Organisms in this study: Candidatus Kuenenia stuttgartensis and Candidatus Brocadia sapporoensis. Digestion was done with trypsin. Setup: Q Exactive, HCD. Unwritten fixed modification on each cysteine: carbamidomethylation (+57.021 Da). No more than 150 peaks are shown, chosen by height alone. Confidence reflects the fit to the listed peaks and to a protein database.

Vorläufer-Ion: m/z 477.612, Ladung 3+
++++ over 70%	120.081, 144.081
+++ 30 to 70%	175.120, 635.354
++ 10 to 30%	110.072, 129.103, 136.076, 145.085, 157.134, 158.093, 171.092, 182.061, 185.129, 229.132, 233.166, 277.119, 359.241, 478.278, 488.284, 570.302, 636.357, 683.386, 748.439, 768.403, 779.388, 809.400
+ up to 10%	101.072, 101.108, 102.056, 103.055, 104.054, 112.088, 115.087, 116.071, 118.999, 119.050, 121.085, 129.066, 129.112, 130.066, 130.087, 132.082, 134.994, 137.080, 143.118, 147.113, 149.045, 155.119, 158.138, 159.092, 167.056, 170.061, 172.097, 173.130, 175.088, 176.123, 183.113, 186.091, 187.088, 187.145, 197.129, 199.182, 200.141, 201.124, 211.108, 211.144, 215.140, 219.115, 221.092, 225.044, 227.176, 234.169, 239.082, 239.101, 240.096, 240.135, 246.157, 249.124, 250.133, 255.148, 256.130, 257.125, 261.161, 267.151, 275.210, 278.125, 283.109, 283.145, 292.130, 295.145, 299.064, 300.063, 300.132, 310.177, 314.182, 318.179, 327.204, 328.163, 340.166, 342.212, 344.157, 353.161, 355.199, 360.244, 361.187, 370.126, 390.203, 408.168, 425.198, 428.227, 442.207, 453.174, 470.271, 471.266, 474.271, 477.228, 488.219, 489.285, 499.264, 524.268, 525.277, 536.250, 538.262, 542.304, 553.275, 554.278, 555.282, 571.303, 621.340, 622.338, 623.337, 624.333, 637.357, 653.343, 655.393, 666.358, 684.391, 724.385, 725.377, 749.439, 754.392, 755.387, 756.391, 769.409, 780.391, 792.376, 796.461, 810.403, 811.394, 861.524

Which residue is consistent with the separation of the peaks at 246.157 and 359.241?
The gap amounts to 113.084; the matching residue is leucine or isoleucine (L/I) at residue mass 113.084.

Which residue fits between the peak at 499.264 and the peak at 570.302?
The observed gap, 71.038, agrees with the residue mass of alanine (A), 71.037.

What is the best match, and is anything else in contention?
KNNAAAIIFEIAR [very high]

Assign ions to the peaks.
- 175.120: y1
- 246.157: y2
- 359.241: y3
- 488.284: y4
- 635.354: y5
- 318.179: y5^2
- 748.439: y6
- 861.524: y7
- 428.227: b4
- 499.264: b5
- 250.133: b5^2
- 570.302: b6
- 683.386: b7
- 158.093: y1-17
- 229.132: y2-17
- 342.212: y3-17
- 470.271: y4-18
- 340.166: b3-17
- 553.275: b6-17
- 666.358: b7-17
- 101.108: a1
- 471.266: a5
- 542.304: a6
- 655.393: a7
- 257.125: internal NAA
- 300.132: internal NNA
- 327.204: internal AAAI
- 328.163: internal NAAA
- 390.203: internal IFE
- 102.056: immonium E
- 112.088: immonium R-17
- 120.081: immonium F
- 121.085: immonium F isotope
- 176.123: y1 isotope
- 360.244: y3 isotope
- 489.285: y4 isotope
- 554.278: b6-17 isotope
- 555.282: b6-17 2nd isotope
- 571.303: b6 isotope
- 636.357: y5 isotope
- 637.357: y5 2nd isotope
- 684.391: b7 isotope
- 749.439: y6 isotope
Apparently also in the isolation window: AIFFLGER, 2+, precursor 476.77. Ions: b2 185.129, y3 361.187, y4 474.271, y5 621.340, y6 768.403